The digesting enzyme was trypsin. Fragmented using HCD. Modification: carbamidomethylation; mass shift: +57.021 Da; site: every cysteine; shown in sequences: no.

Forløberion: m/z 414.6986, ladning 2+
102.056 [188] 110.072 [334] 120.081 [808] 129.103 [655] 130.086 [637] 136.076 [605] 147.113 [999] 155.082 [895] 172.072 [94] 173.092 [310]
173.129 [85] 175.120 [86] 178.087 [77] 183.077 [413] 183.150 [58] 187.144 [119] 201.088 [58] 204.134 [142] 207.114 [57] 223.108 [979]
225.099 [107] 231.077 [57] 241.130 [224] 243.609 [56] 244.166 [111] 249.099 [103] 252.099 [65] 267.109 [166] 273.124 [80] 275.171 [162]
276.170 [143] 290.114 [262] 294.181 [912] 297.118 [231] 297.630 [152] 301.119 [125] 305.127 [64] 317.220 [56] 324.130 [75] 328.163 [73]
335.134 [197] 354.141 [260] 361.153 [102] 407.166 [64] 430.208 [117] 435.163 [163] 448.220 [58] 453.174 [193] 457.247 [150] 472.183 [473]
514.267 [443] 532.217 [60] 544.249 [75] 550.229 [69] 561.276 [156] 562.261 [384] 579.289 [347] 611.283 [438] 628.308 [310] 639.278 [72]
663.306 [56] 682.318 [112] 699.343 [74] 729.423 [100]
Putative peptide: EANGYFK, probability 99%
Modified residues: none
Calculated monoisotopic mass: 827.3814 Da
Mass error: +1.5 ppm
Explained intensity: 53%
Backbone bonds with an ion: 6 of 6
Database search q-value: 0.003
Measured neutral mass: 827.383 Da
Assignments:
147.113  y1
294.181  y2
120.081  imm F
129.103  y1-H2O
130.086  y1-NH3
136.076  imm Y
514.267  y4
611.283  y5-NH3
183.077  b2-H2O
173.092  a2
628.308  y5
354.141  b4-H2O
297.118  b3-H2O
335.134  int. NGY
102.056  a1
457.247  y3
276.170  y2-H2O
682.318  y6-NH3
172.072  int. NG
699.343  y6
201.088  b2